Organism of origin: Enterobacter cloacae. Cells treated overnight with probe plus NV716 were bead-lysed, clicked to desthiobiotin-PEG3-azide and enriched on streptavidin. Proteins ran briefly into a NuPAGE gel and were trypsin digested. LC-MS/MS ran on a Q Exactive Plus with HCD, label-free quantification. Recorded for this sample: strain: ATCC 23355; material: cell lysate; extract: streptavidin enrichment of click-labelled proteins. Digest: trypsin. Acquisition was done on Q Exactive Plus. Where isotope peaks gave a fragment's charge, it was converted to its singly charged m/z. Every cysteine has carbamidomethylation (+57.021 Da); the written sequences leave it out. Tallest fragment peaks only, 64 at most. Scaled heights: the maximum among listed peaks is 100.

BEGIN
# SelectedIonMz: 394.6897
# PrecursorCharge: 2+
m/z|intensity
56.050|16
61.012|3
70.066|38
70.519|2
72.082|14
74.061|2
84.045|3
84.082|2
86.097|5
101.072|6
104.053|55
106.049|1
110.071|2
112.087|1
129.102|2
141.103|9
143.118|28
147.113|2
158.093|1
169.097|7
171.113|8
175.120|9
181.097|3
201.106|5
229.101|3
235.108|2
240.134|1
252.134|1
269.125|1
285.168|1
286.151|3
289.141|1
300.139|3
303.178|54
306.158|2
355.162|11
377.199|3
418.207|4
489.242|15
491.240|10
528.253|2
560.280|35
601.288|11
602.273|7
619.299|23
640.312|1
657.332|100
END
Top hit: MPAADQR
P(correct): 0.99
Elemental formula: C31H53N11O11S
Theoretical neutral mass: 787.3647 Da
Precursor mass error: +0.2 ppm
From protein: ATP-dependent RNA helicase RhlB (rhlB, A0A7H8UAW8)
Marked peaks:
* 175.120 = y1 +R
* 303.178 = y2 +Q
* 418.207 = y3 +D
* 489.242 = y4 +A
* 560.280 = y5 +A
* 657.332 = y6 +P
* 229.101 = b2 +MP
* 300.139 = b3 +A
* 158.093 = y1-NH3
* 285.168 = y2-H2O
* 286.151 = y2-NH3
* 640.312 = y6-NH3
* 201.106 = a2
* 141.103 = int. PA-CO
* 169.097 = int. PA
* 240.134 = int. PAA
* 355.162 = int. PAAD
* 70.066 = immonium P
* 84.045 = immonium Q-NH3
* 101.072 = immonium Q
* 104.053 = immonium M
* 112.087 = immonium R-NH3